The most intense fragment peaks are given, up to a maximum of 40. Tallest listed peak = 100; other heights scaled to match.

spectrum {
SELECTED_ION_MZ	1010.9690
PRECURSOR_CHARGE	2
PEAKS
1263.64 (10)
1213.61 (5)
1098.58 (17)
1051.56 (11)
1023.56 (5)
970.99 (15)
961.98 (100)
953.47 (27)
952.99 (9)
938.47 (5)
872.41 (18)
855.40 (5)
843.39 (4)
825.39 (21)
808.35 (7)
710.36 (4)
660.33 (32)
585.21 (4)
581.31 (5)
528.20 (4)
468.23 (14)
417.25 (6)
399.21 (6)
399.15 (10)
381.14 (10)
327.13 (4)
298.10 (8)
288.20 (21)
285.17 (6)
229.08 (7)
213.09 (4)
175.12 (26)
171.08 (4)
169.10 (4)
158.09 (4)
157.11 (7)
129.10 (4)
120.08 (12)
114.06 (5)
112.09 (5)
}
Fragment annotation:
y1 +R 175.12
y2 +L 288.20
y3 +E 417.25
y5 +NE 660.33
y7 +PD 872.41
y9 +LI 1098.58
y10 +D 1213.61
b2 +RQ 285.17
b3 +N 399.21
y1-H2O 157.11
y1-NH3 158.09
y7-NH3 855.40
b4-H3PO4 468.23
b5-H3PO4 581.31
b6-H3PO4 710.36
b7-H3PO4 825.39
b8-H3PO4 938.47
b9-H3PO4 1051.56
b11-H3PO4 1263.64
parent-H3PO4++ 961.98
int PD 213.09
int PDN 327.13
int PDNEE 585.21
immonium R-NH3 112.09
Proposed sequence: RQNS[+79.9663]IEDLIPDNEELR [99%]
Molecular formula: C80H134N25O34P | Precursor error: -1.4 ppm | Intensity explained: 72% | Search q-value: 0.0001 | Source protein: DUF887 domain-containing protein (NCU02977, F5HFU8) | Taxon: Neurospora crassa | Residues whose order the peaks leave open: R1-Q2, S4-E6, P10-D11, N12-E13

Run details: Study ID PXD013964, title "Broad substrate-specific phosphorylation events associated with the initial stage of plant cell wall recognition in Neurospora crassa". The sample under study is from Neurospora crassa. Sample details: strain: FGSC 2489; genotype: wild type; medium: Vogel's salts, pre-grown on 2% sucrose; treatment: D-galacturonic acid + L-rhamnose; dose: 1 mM each; time: 2 minute; extract: IMAC phosphopeptide enrichment. Digestion: trypsin. Recorded on Q Exactive.